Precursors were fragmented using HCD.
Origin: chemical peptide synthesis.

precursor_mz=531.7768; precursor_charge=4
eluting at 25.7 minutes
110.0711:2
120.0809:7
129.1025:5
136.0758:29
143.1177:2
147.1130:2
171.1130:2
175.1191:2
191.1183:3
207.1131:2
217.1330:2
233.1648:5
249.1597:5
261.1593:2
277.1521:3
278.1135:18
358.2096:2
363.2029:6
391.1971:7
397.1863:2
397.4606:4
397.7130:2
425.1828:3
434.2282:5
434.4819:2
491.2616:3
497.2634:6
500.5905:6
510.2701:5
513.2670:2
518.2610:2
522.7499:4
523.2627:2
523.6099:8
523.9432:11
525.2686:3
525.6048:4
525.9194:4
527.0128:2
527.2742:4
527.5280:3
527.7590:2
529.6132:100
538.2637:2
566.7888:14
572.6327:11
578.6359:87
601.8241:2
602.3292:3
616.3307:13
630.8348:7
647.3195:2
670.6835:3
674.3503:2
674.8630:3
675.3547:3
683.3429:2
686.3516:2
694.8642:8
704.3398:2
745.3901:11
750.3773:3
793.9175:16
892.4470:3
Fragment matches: 120.0809: imm F, 136.0758: imm Y, 175.1191: y1, 233.1648: int IF-CO, 249.1597: int YI-CO, 261.1593: int IF, 277.1521: int YI, 278.1135: b3, 358.2096: int IFP, 363.2029: a4, 391.1971: b4, 497.2634: y13+++, 510.2701: a5, 518.2610: y9++, 527.2742: precursor-H2O++++, 527.5280: precursor-H2O++++ isotope, 529.6132: y14+++, 538.2637: b5, 566.7888: y10++, 578.6359: y15+++, 616.3307: y16+++, 630.8348: y11++, 670.6835: y17+++, 686.3516: y12-NH3++, 694.8642: y12++, 745.3901: y13++, 793.9175: y14++
Potential peptides:
- GGYIFPTQKPNTTTEASRR	firm, 99%
Mods: none
Explained intensity: 75%
Bonds covered: 10 of 18
Order not shown by the fragments: N11-R18